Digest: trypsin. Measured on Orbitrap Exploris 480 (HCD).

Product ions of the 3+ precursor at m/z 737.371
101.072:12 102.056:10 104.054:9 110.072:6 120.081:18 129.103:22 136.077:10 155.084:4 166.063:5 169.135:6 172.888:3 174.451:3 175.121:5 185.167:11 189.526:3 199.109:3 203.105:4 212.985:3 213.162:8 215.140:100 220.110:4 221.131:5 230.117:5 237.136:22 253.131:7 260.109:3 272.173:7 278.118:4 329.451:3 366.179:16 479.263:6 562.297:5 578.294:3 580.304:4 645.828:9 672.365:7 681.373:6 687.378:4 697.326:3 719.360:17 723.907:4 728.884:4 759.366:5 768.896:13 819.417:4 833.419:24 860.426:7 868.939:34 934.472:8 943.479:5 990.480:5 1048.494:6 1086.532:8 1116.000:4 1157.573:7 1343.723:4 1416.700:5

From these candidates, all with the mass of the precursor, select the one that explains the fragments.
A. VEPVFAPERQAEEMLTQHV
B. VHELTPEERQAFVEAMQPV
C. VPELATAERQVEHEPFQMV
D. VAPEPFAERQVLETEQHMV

B, which is VHELTPEERQAFVEAMQPV. The b and y ions that match come to 0 for A, 9 for B, 0 for C and 0 for D.

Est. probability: 0.99
What each peak is: 101.07: immonium Q, 102.06: immonium E, 104.05: immonium M, 110.07: immonium H, 120.08: immonium F, 199.11: TP internal, 215.14: y2, 237.14: b2, 260.11: MQ internal, 366.18: b3, 479.26: b4, 562.30: b5-H2O, 645.83: b11^2, 719.36: b12^2, 768.90: b13^2, 833.42: b14^2, 860.43: b15-NH3^2, 868.94: b15^2